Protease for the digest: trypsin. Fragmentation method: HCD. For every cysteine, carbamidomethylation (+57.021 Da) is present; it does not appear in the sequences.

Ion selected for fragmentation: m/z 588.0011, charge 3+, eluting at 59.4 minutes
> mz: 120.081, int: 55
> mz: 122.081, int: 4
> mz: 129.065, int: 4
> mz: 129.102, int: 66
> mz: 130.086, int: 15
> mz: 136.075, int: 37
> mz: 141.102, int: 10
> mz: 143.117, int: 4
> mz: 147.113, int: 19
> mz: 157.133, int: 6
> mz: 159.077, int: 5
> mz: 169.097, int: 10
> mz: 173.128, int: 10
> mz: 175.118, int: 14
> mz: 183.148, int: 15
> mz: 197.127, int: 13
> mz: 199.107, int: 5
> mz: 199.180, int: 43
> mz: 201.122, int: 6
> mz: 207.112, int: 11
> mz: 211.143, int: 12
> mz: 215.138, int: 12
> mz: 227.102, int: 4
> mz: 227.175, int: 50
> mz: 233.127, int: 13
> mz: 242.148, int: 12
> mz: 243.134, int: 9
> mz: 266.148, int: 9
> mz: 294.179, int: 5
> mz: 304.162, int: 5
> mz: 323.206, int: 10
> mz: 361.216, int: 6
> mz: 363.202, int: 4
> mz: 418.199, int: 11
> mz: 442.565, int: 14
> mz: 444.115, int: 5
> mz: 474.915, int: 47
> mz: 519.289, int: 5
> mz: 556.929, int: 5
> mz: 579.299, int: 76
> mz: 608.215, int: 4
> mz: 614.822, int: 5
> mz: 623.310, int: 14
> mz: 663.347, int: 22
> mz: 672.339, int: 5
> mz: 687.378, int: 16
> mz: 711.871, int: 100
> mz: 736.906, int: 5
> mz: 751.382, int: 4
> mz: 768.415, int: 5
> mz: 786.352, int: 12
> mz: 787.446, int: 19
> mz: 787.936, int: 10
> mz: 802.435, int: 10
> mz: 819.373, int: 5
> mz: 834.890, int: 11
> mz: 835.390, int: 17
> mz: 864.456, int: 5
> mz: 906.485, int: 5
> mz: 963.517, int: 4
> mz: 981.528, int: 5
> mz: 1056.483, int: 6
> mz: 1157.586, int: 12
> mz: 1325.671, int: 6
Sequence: IIIPPAPPKPDFDVSR, 99%
Elemental formula: C83H132N20O22 | Calculated monoisotopic mass: 1760.9825 Da | Precursor error: -0.6 ppm | Intensity explained: 57% | From protein: Sorting nexin (Snx6, A0A2B4RPA5) | Protein positions: 86-101 | Taxon: Stylophora pistillata | Neutral mass: 1760.981 Da | Residues whose order the peaks leave open: P7-K9, P10-D11, F12-D13, V14-S15
Peak assignments: 175.12 y1, 361.22 y3, 623.31 y5, 835.39 y7, 418.20 y7++, 1157.59 y10, 579.30 y10++, 614.82 y11++, 1325.67 y12, 663.35 y12++, 711.87 y13++, 474.92 y13+++, 768.42 y14++, 227.18 b2, 199.18 a2, 141.10 PA-CO internal, 169.10 PA internal, 183.15 IP-CO internal, 211.14 IP internal, 266.15 PPA internal, 323.21 PPK internal, 363.20 PPAP internal, 120.08 imm(F)